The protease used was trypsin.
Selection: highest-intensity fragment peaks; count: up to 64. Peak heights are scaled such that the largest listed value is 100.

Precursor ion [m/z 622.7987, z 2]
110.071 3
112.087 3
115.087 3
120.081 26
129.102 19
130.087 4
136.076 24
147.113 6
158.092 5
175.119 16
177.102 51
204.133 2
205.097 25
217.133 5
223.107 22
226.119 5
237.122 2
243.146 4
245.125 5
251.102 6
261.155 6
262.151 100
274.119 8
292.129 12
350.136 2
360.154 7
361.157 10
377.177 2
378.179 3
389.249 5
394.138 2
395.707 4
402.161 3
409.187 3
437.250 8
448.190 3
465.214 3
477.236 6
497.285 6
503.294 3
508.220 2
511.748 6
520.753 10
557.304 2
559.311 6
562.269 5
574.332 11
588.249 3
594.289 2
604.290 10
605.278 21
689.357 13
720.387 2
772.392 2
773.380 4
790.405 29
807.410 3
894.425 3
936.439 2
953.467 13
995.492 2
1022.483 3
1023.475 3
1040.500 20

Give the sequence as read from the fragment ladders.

The precursor ion at m/z 622.7987 carries charge 2+, so its neutral mass is 1243.583 Da.

y-ion ladder, read starting at the C-terminus, from H2O plus a proton (19.018):
y1 147.113: +128.095 = K
y2 261.155: +114.042 = N
y3 389.249: +128.094 = K
y4 503.294: +114.045 = N
y5 574.332: +71.038 = A
y6 689.357: +115.025 = D
y7 790.405: +101.048 = T
y8 953.467: +163.062 = Y
y9 1040.500: +87.033 = S
Difference between MH+ and the last y ion: 204.09 = perhaps F + G (order unknown)

b ions in order from the N-terminus, measured from a proton (1.007):
b2 205.097: +204.090 = perhaps F + G (order unknown)
b3 292.129: +87.032 = S

From these steps alone: (204.090 Da)SYTDANKNK.

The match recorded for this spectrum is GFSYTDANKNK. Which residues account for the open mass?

Gap 204.090 -> GF (204.090)
Its calculated mass is 1243.583 Da, and the precursor gives 1243.583.

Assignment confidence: confident
Matched peaks:
mz,ion
147.113,y1
261.155,y2
389.249,y3
503.294,y4
574.332,y5
689.357,y6
790.405,y7
395.707,y7++
953.467,y8
477.236,y8++
1040.500,y9
520.753,y9++
594.289,y10++
205.097,b2
292.129,b3
129.102,y1-H2O
130.087,y1-NH3
243.146,y2-H2O
557.304,y5-NH3
772.392,y7-H2O
773.380,y7-NH3
936.439,y8-NH3
1022.483,y9-H2O
1023.475,y9-NH3
511.748,y9-H2O++
274.119,b3-H2O
177.102,a2
223.107,int(SY-CO)
251.102,int(SY)
402.161,int(TDAN)
120.081,imm F
136.076,imm Y